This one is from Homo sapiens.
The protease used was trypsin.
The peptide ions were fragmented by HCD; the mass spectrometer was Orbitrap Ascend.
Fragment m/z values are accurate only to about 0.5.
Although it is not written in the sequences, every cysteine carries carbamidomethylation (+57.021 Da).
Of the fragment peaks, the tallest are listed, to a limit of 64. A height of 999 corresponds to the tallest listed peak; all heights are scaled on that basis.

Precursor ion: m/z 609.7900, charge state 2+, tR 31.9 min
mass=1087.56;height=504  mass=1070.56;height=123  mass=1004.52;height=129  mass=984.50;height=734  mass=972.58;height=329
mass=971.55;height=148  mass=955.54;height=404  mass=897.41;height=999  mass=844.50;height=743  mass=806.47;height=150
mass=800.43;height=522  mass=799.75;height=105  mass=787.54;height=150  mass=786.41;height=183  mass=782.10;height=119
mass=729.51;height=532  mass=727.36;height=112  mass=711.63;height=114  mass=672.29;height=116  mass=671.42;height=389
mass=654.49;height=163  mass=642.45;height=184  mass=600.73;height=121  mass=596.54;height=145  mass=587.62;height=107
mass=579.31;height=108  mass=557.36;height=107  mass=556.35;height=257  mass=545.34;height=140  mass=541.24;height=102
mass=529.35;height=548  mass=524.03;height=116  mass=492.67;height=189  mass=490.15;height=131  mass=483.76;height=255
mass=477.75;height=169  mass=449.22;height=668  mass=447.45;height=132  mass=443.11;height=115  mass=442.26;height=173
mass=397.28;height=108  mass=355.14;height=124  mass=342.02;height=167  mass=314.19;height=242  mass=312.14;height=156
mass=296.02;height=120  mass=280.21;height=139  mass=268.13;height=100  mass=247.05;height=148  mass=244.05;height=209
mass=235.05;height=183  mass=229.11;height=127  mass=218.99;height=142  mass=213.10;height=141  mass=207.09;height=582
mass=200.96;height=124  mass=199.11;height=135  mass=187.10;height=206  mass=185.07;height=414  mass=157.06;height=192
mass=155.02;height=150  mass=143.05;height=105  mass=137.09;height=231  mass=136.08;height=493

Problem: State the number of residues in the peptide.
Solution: Residues: 11.

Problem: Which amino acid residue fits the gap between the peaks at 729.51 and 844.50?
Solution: Difference 114.99, in line with aspartate (D) (residue mass 115.03).

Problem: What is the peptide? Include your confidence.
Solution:
1. MDQDSLSSSLK[Label:13C(6)15N(2)] (99%)

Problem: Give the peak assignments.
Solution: y2 at 268.13 | y4 at 442.26 | y5 at 529.35 | y6 at 642.45 | y7 at 729.51 | y8 at 844.50 | y9 at 972.58 | y10 at 1087.56 | b2 at 247.05 | b4 at 490.15 | y9-NH3 at 955.54 | y10-NH3 at 1070.56 | b2-H2O at 229.11 | prec-H2O^2+ at 600.73

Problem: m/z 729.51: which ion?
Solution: The ion at m/z 729.51 is y7, corresponding to the last 7 residues (SLSSSLK), charge 1+.

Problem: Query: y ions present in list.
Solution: y2, y4, y5, y6, y7, y8, y9 and y10.

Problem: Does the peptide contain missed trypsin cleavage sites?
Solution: Missed sites: 0.